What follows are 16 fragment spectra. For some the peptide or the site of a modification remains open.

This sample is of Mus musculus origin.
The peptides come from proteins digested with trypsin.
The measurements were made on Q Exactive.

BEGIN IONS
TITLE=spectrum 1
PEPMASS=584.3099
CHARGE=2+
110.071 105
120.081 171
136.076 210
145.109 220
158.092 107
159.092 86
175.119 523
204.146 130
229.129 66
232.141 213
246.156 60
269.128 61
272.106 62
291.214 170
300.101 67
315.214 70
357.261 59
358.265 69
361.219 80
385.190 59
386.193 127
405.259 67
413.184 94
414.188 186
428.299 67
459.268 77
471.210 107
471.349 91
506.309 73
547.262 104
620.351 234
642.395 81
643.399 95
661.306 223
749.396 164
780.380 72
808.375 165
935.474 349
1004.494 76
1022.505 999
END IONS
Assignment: [iTRAQ4plex]-SWENFLAR via the M+1 peak, probability 99%
Protein match: Cilia- and flagella-associated protein 69 (Cfap69, Q8BH53); Position in protein: 836-843; Neutral mass: 1166.605 Da (M+1 peak); Order not shown by the fragments: none
Marked peaks: 120.081 = imm(F) | 145.109 = intact tag | 158.092 = y1-NH3 | 159.092 = imm(W) | 175.119 = y1 | 204.146 = a1 | 229.129 = y2-NH3 | 232.141 = b1 | 246.156 = y2 | 506.309 = y4 | 547.262 = b3 | 620.351 = y5 | 661.306 = b4 | 749.396 = y6 | 780.380 = a5 | 808.375 = b5 | 935.474 = y7

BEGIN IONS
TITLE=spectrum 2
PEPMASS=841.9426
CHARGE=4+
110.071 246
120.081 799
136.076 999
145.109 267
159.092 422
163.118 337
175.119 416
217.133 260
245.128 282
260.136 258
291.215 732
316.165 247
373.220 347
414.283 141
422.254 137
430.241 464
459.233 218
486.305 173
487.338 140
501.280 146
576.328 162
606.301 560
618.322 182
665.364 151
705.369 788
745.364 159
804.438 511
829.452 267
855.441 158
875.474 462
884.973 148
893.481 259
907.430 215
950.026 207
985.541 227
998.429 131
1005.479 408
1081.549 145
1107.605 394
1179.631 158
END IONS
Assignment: [iTRAQ4plex]-QGEFVVAMGSPFALQNTITSGIVSSAQRPAR via the M+1 peak, probability 90%
Protein match: Serine protease HTRA2, mitochondrial (Htra2, Q9JIY5); Position in protein: 253-283; Neutral mass: 3363.741 Da (M+1 peak); Order not shown by the fragments: Q1-E3, G9-S10, P11-F12, N16-I18, T19-A30
Marked peaks: 120.081 = imm(F) | 145.109 = intact tag | 175.119 = y1 | 217.133 = PF-CO internal | 245.128 = PF internal | 316.165 = PFA internal | 459.233 = b3 | 606.301 = b4 | 665.364 = y13^2 | 705.369 = b5 | 804.438 = b6 | 829.452 = y16^2 | 855.441 = y8-NH3 | 875.474 = b7 | 884.973 = y17-NH3^2 | 893.481 = y17^2 | 950.026 = y18^2 | 985.541 = y19^2 | 1107.605 = y21^2 | 1179.631 = y23^2

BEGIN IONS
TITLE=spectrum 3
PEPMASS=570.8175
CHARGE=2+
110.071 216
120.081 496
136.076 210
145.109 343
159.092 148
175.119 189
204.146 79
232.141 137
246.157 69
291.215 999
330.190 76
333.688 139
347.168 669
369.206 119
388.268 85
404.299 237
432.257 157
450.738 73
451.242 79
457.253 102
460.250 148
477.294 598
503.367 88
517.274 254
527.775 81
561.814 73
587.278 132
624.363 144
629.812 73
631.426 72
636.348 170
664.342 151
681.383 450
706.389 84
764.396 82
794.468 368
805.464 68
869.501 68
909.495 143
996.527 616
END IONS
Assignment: [iTRAQ4plex]-SDLGFWK[iTRAQ4plex], probability 99%
Protein match: Tektin-5 (Tekt5, G5E8A8); Position in protein: 147-153; Neutral mass: 1139.620 Da; Cleavage: one end was not made by the enzyme; Order not shown by the fragments: none
Marked peaks: 120.081 = imm(F) | 145.109 = intact tag | 159.092 = imm(W) | 204.146 = a1 | 232.141 = b1 | 291.215 = y1 | 347.168 = b2 | 432.257 = a3 | 460.250 = b3 | 477.294 = y2 | 517.274 = b4 | 561.814 = prec-H2O^2 | 624.363 = y3 | 636.348 = a5 | 664.342 = b5 | 681.383 = y4 | 794.468 = y5 | 909.495 = y6

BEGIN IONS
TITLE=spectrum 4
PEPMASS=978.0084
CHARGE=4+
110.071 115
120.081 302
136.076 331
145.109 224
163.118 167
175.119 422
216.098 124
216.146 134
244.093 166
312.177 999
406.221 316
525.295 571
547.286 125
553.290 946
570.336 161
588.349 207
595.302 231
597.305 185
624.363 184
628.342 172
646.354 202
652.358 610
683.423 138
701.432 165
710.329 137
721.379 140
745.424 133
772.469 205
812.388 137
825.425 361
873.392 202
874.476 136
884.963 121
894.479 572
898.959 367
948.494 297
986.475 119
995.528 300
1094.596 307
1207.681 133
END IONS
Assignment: [iTRAQ4plex]-ALGTTLASC[Carbamidomethyl]QDK[iTRAQ4plex]DFVSSQINEFLVTPSLLGDHR via the M+1 peak, probability 85%; or other, probability 15%
Protein match: Maestro heat-like repeat-containing protein family member 2B (Mroh2b, Q7M6Y6); Position in protein: 614-646; Neutral mass: 3908.004 Da (M+1 peak); Order not shown by the fragments: L2-T5, S8-D13, S16-F22, P26-L28, L29-D31
Marked peaks: 110.071 = imm(H) | 120.081 = imm(F) | 145.109 = intact tag | 175.119 = y1 | 216.098 = SQ internal | 216.146 = b1 | 244.093 = QD internal | 312.177 = y2 | 570.336 = b5-H2O | 588.349 = b5 | 597.305 = y5 | 683.423 = b6-H2O | 701.432 = b6 | 772.469 = b7 | 825.425 = b13^2 | 894.479 = y8 | 898.959 = b14^2 | 948.494 = b15^2 | 995.528 = y9 | 1094.596 = y10 | 1207.681 = y11

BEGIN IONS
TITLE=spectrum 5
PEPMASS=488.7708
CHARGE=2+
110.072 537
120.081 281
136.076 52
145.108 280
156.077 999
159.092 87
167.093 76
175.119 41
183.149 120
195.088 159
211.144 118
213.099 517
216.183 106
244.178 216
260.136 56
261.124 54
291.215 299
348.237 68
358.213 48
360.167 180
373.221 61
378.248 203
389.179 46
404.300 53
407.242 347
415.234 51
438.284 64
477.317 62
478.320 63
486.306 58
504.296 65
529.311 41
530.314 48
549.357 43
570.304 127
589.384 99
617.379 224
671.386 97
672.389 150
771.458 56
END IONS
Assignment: [iTRAQ4plex]-VYPLFGH, probability 99%
Protein match: CUB and zona pellucida-like domain-containing protein 1 (Cuzd1, P70412); Position in protein: 470-476; Neutral mass: 975.527 Da; Cleavage: one end was not made by the enzyme; Order not shown by the fragments: none
Marked peaks: 110.072 = imm(H) | 120.081 = imm(F) | 136.076 = imm(Y) | 145.108 = intact tag | 156.077 = y1 | 183.149 = PL-CO internal | 195.088 = y2-H2O | 211.144 = PL internal | 213.099 = y2 | 216.183 = a1 | 244.178 = b1 | 261.124 = YP internal | 358.213 = PLF internal | 360.167 = y3 | 407.242 = b2 | 415.234 = PLFG internal | 504.296 = b3 | 570.304 = y5 | 589.384 = a4 | 617.379 = b4

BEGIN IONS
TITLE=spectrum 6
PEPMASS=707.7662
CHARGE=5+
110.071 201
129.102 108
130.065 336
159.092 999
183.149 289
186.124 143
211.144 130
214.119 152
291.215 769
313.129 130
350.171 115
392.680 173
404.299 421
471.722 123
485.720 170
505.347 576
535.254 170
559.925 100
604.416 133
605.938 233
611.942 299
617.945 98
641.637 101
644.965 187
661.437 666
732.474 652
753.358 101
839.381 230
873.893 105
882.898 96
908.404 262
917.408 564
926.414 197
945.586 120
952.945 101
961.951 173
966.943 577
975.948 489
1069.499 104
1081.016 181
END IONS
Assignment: [iTRAQ4plex]-PTSC[Carbamidomethyl]HGWVLGEHGDSSVPIWSGVNVAGVTLK[iTRAQ4plex], probability 99%
Protein match: L-lactate dehydrogenase C chain (Ldhc, P00342); Position in protein: 182-212; Neutral mass: 3533.795 Da; Cleavage: one end was not made by the enzyme; Order not shown by the fragments: P1-G6, L9-H12, G13-D14, P18-I19, W20-V23, N24-V25
Marked peaks: 110.071 = imm(H) | 159.092 = imm(W) | 183.149 = PI-CO internal | 186.124 = VN-CO internal | 211.144 = PI internal | 214.119 = VN internal | 291.215 = y1 | 392.680 = b6^2 | 404.299 = y2 | 485.720 = b7^2 | 505.347 = y3 | 535.254 = b8^2 | 559.925 = b14^3 | 604.416 = y4 | 617.945 = b16^3 | 661.437 = y5 | 732.474 = y6 | 753.358 = b12^2 | 839.381 = b14^2 | 873.893 = b15-H2O^2 | 882.898 = b15^2 | 917.408 = b16-H2O^2 | 926.414 = b16^2 | 945.586 = y8 | 966.943 = b17-H2O^2 | 975.948 = b17^2 | 1069.499 = b8 | 1081.016 = b19^2

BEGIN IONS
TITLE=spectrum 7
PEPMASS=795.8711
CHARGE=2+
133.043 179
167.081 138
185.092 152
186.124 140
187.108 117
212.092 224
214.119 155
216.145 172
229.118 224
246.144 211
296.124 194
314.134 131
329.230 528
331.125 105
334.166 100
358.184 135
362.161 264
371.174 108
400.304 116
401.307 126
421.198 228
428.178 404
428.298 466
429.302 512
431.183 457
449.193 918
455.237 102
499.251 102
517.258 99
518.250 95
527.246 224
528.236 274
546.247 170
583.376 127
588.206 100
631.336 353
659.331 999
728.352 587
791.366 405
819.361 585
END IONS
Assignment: [iTRAQ4plex]-GC[Carbamidomethyl]SPIC[Carbamidomethyl]PSENVNL, probability 99%
Protein match: Lymphocyte antigen 6E (Ly6e, Q64253); Position in protein: 75-87; Neutral mass: 1589.728 Da; Cleavage: one end was not made by the enzyme; Order not shown by the fragments: G1-C2, P7-V11, N12-L13
Marked peaks: 133.043 = imm(C(cam)) | 167.081 = SP-H2O internal | 185.092 = SP internal | 186.124 = NV-CO internal | 214.119 = NV internal | 229.118 = y2-NH3 | 246.144 = y2 | 296.124 = PSE-H2O internal | 314.134 = PSE internal | 331.125 = SEN internal | 334.166 = a2 | 362.161 = b2 | 371.174 = PIC[Carbamidomethyl] internal | 421.198 = a3 | 428.178 = PSEN internal | 431.183 = b3-H2O | 449.193 = b3 | 518.250 = a4 | 527.246 = PSENV internal | 528.236 = b4-H2O | 546.247 = b4 | 631.336 = a5 | 659.331 = b5 | 791.366 = a6 | 819.361 = b6

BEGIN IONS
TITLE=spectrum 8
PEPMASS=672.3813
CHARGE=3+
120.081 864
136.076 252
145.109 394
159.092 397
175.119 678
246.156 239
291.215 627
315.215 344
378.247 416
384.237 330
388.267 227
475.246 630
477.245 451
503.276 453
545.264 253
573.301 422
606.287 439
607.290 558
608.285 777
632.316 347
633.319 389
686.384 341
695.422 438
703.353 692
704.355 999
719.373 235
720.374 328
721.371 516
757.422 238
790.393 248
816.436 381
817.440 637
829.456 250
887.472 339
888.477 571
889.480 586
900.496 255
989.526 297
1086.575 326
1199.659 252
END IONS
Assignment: [iTRAQ4plex]-SIGPLTFVFTGTGNVSK[iTRAQ4plex] via the M+2 peak, probability 50%; or [iTRAQ4plex]-TANFGLQRPLGTGRVQR, probability 10%; or other, probability 40%
Neutral mass: 2014.122 Da (M+2 peak)
Marked peaks under the best match: 120.081 = imm(F) | 145.109 = intact tag | 291.215 = y1 | 378.247 = y2 | 384.237 = b3-H2O | 695.422 = b6-H2O | 889.480 = y8-H2O

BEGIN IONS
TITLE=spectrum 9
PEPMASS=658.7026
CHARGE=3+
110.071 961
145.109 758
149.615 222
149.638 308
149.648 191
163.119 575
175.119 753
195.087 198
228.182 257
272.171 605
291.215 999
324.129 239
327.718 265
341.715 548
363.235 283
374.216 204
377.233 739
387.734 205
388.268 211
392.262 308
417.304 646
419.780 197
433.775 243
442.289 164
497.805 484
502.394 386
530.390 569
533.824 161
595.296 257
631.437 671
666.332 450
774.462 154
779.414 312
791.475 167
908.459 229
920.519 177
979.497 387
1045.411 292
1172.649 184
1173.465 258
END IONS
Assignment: [iTRAQ4plex]-K[iTRAQ4plex]HQALQAEIAGHEPR via the M+1 peak, probability 99%
Protein match: Spectrin alpha chain, non-erythrocytic 1 (Sptan1, P16546); Position in protein: 825-839; Neutral mass: 1973.086 Da (M+1 peak); Order not shown by the fragments: H2-Q3, G11-E13
Marked peaks: 110.071 = imm(H) | 145.109 = intact tag | 175.119 = y1 | 195.087 = GH internal | 272.171 = y2 | 324.129 = GHE internal | 341.715 = b3^2 | 377.233 = b4^2 | 417.304 = b1 | 433.775 = b5^2 | 497.805 = b6^2 | 595.296 = y5 | 666.332 = y6 | 779.414 = y7 | 908.459 = y8 | 979.497 = y9

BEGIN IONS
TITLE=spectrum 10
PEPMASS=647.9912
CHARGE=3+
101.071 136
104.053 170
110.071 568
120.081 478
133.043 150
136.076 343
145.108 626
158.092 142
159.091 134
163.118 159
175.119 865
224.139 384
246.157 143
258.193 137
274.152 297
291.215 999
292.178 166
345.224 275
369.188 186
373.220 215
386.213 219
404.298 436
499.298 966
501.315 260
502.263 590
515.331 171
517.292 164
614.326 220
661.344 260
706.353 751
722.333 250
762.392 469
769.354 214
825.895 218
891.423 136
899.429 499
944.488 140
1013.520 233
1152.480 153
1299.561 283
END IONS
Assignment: [iTRAQ4plex]-FLSHQSIFSDDLPNR, carrying a sodium ion in place of a proton (+21.982 Da) at an undetermined site, probability 40%; or other, probability 60%
Neutral mass: 1940.952 Da
Marked peaks: 101.071 = imm(Q) | 110.071 = imm(H) | 120.081 = imm(F) | 145.108 = intact tag | 158.092 = y1-NH3 | 175.119 = y1 | 292.178 = b1 | 369.188 = y3-NH3 | 386.213 = y3 | 499.298 = y4 | 614.326 = y5 | 722.333 = b11^2 | 769.354 = y13^2 | 825.895 = y14^2

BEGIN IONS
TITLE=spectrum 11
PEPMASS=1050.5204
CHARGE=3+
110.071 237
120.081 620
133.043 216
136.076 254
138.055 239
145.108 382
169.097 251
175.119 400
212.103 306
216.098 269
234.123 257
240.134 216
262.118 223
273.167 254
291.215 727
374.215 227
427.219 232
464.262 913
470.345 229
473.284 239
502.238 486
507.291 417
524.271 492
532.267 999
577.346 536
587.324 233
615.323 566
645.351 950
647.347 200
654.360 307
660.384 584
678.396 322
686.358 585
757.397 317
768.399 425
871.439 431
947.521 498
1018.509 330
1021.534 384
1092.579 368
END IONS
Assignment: [iTRAQ4plex]-FTAITIDDVC[Carbamidomethyl]FSLNNNSPNINFSEK[iTRAQ4plex] via the M+1 peak, probability 75%; or [iTRAQ4plex]-FTAITIDDVC[Carbamidomethyl]FSLNN[Deamidated]NSPNINFSEK[iTRAQ4plex], probability 5%; or other, probability 20%
Neutral mass: 3148.539 Da (M+1 peak)
Marked peaks under the best match: 120.081 = imm(F) | 133.043 = imm(C(cam)) | 145.108 = intact tag | 291.215 = y1 | 464.262 = b3 | 507.291 = y3 | 577.346 = b4 | 654.360 = y4 | 660.384 = b5-H2O | 678.396 = b5 | 768.399 = y5 | 1021.534 = b8 | 1092.579 = y8

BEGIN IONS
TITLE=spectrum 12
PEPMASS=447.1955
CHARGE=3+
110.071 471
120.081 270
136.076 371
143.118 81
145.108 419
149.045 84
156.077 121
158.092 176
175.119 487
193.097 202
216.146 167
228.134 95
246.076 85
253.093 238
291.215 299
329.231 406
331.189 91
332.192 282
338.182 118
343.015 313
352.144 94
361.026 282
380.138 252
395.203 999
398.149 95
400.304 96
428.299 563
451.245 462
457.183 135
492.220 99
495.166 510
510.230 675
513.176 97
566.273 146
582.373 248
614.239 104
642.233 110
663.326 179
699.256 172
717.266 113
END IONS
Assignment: EMHDFGLDGYR, probability 99%
Protein match: Sperm acrosome membrane-associated protein 3 (Spaca3, Q9D9X8); Position in protein: 104-114; Neutral mass: 1338.565 Da; Order not shown by the fragments: E1-H3, F5-G6
Marked peaks: 110.071 = imm(H) | 120.081 = imm(F) | 136.076 = imm(Y) | 158.092 = y1-NH3 | 175.119 = y1 | 253.093 = HD internal | 338.182 = y2 | 380.138 = b3-H2O | 395.203 = y3 | 398.149 = b3 | 457.183 = HDFG internal | 492.220 = y4-H2O | 495.166 = b4-H2O | 510.230 = y4 | 513.176 = b4 | 642.233 = b5-H2O | 699.256 = b6-H2O | 717.266 = b6

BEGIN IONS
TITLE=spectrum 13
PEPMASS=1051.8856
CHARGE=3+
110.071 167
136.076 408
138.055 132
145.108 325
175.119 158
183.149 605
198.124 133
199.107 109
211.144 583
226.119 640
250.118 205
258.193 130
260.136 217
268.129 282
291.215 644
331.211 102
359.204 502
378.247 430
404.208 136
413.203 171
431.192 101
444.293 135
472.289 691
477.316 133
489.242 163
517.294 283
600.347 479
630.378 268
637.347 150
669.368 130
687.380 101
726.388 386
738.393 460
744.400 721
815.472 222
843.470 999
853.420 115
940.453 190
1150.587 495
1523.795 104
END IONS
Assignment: [iTRAQ4plex]-DVIQSGVPTSYLPQPLYPLSDTC[Carbamidomethyl]VSK[iTRAQ4plex] via the M+1 peak, probability 98%
Protein match: Spermatogenesis associated 31 subfamily E member 1 (Spata31e1, A0A1Y7VN40); Position in protein: 465-490; Neutral mass: 3152.635 Da (M+1 peak); Order not shown by the fragments: P8-Q14, P15-Y17, P18-L19
Marked peaks: 136.076 = imm(Y) | 145.108 = intact tag | 183.149 = LP-CO internal | 198.124 = PQ-CO internal | 199.107 = PT internal | 211.144 = LP internal | 226.119 = PQ internal | 260.136 = b1 | 291.215 = y1 | 331.211 = a2 | 359.204 = b2 | 378.247 = y2 | 413.203 = PLSD internal | 444.293 = a3 | 472.289 = b3 | 477.316 = y3 | 600.347 = b4 | 637.347 = y4 | 669.368 = b5-H2O | 687.380 = b5 | 726.388 = b6-H2O | 738.393 = y5 | 744.400 = b6 | 815.472 = a7 | 843.470 = b7 | 853.420 = y6 | 940.453 = y7 | 1150.587 = y9 | 1523.795 = y12

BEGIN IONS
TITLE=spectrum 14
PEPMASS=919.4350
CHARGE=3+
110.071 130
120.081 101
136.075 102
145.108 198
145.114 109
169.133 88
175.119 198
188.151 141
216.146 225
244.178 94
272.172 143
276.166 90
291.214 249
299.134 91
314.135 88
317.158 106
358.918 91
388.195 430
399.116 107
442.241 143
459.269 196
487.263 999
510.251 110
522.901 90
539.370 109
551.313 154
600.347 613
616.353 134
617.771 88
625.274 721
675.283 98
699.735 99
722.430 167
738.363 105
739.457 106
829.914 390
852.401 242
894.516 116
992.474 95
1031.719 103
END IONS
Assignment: [iTRAQ4plex]-AMYDLNMN[Deamidated]GPSNSDFTNPLTRPR, probability 90%
Protein match: Kelch-like protein 10 (Klhl10, Q9D5V2); Position in protein: 265-287; Neutral mass: 2755.283 Da; Order not shown by the fragments: M2-Y3, M7-N8, G9-D14, F15-N17, P18-R21
Marked peaks: 120.081 = imm(F) | 136.075 = imm(Y) | 145.108 = intact tag | 175.119 = y1 | 188.151 = a1 | 216.146 = b1 | 272.172 = y2 | 299.134 = PSN internal | 510.251 = b3 | 551.313 = y9^2 | 625.274 = b4 | 722.430 = y6-NH3 | 738.363 = b5 | 739.457 = y6 | 829.914 = y15^2 | 852.401 = b6

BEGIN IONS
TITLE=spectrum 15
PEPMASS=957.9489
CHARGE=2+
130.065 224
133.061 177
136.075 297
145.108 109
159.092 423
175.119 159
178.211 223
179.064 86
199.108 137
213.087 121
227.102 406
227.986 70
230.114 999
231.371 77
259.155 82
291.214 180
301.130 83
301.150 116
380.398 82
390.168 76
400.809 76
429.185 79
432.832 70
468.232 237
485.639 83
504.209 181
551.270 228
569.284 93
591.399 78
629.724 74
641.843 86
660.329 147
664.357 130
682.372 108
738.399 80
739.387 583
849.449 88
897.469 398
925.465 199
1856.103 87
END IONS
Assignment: [iTRAQ4plex]-HGETLGWPEYNWAPN, probability 99%
Protein match: Angiotensin-converting enzyme (Ace, P09470); Position in protein: 1220-1234; Neutral mass: 1913.883 Da; Cleavage: one end was not made by the enzyme; Order not shown by the fragments: H1-E3, P8-W12
Marked peaks: 133.061 = y1 | 136.075 = imm(Y) | 145.108 = intact tag | 159.092 = imm(W) | 199.108 = PE-CO internal | 213.087 = y2-NH3 | 227.102 = PE internal | 230.114 = y2 | 301.130 = NW internal | 301.150 = y3 | 390.168 = PEY internal | 468.232 = b3 | 504.209 = PEYN internal | 551.270 = b4-H2O | 569.284 = b4 | 664.357 = b5-H2O | 682.372 = b5 | 739.387 = b6 | 897.469 = a7 | 925.465 = b7

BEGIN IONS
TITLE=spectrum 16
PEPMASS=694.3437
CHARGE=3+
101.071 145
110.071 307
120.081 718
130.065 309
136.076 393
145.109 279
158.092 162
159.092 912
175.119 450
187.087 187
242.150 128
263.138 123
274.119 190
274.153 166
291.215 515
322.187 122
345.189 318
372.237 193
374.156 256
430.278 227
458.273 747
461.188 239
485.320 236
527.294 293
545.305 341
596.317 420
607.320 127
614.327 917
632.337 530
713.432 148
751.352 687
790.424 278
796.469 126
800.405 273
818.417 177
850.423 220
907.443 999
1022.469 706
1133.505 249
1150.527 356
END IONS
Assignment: [iTRAQ4plex]-EALSSWLQDGVD[Dehydrated]GFQFR, probability 85%; or other, probability 15%
Protein match: Amino acid transporter heavy chain SLC3A2 (Slc3a2, P10852); Position in protein: 226-242; Neutral mass: 2080.009 Da; Order not shown by the fragments: D12-Q15
Marked peaks: 101.071 = imm(Q) | 120.081 = imm(F) | 145.109 = intact tag | 158.092 = y1-NH3 | 159.092 = imm(W) | 175.119 = y1 | 242.150 = LQ internal | 274.119 = SW internal | 274.153 = b1 | 322.187 = y2 | 345.189 = b2 | 430.278 = a3 | 458.273 = b3 | 527.294 = b4-H2O | 545.305 = b4 | 614.327 = b5-H2O | 632.337 = b5 | 751.352 = y6 | 790.424 = a6 | 800.405 = b6-H2O | 818.417 = b6 | 850.423 = y7 | 907.443 = y8 | 1022.469 = y9 | 1133.505 = y10-NH3 | 1150.527 = y10